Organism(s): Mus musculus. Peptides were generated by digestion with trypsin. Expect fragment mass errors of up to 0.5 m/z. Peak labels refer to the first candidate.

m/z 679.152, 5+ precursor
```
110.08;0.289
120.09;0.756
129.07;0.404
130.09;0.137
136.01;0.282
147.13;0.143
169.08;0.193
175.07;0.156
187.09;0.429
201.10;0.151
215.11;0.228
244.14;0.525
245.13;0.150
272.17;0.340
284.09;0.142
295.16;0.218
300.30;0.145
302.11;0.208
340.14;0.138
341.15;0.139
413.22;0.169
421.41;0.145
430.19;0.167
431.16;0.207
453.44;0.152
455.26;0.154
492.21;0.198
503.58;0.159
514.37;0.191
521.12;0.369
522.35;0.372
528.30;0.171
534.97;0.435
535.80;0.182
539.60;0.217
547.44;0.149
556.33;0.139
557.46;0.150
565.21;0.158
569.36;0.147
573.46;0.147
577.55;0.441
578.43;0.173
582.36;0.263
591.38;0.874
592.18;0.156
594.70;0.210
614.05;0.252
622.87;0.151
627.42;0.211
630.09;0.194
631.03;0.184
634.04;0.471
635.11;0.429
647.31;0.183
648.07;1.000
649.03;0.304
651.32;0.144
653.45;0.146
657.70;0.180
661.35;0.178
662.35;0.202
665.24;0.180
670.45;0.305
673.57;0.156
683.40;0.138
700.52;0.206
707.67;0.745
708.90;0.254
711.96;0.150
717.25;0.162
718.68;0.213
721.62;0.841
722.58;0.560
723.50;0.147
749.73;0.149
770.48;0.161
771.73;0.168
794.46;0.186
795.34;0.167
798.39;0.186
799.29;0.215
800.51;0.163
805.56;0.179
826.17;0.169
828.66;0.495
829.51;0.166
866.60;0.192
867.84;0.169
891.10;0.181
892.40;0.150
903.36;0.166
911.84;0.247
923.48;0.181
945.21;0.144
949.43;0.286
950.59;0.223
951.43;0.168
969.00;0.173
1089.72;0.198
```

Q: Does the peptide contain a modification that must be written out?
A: Yes, the peptide is modified: carbamidomethylation on C7, carbamidomethylation on C17 and oxidation on M22.

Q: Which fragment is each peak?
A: y1+ 175.07; y2+ 272.17; y4+ 522.35; y7+ 805.56; y8+ 892.40; y9+ 949.43; y11++ 577.55; b9++ 534.97; b10++ 591.38; b12++ 721.62; a1+ 129.07; b11++ or b17+++ 648.07; b16++ or y25+++ 891.10; immonium H 110.08; immonium F 120.09

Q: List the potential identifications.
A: RRPPSQC[Carbamidomethyl]SVLLFPGQGC[Carbamidomethyl]QAVGM[Oxidation]GSGLLHLPR
Est. probability: 99%